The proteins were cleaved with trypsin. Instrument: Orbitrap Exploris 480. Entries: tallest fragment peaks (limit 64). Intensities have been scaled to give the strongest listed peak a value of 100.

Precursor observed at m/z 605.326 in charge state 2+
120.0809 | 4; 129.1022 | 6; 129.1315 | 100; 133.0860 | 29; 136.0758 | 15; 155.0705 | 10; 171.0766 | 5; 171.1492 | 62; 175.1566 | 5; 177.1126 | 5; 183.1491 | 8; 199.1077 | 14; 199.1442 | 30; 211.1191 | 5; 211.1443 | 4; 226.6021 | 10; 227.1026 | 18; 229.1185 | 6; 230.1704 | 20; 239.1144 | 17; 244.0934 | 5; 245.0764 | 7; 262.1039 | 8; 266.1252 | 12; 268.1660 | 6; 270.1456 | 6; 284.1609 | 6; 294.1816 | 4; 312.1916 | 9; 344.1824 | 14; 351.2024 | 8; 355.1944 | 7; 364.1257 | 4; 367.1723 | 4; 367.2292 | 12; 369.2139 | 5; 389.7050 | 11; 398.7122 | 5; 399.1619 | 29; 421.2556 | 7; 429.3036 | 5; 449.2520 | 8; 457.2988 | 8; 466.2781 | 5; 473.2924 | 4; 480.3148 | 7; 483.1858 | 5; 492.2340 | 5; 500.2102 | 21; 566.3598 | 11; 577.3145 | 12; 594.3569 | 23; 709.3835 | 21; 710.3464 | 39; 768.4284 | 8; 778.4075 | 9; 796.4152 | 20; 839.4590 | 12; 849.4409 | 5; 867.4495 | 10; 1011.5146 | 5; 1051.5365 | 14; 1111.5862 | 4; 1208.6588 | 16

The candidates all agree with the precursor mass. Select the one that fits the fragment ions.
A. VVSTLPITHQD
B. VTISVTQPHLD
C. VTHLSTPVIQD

A fits best. Matching the b and y ions to the spectrum gives 6 for A, 1 for B and 1 for C.

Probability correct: 99%
Ions assigned:
ion	m/z
y2 +QD	262.10
y3 +H	399.16
y4 +T	500.21
y6 +PI	710.35
y9 +STL	1011.51
b2 +VV	199.14
y2-H2O	244.09
y2-NH3	245.08
y4-NH3	483.19
b3-H2O	268.17
b4-H2O	369.21
a2	171.15
int. TLP-H2O	294.18
int. TLP	312.19
int. THQ	367.17
int. PITH	449.25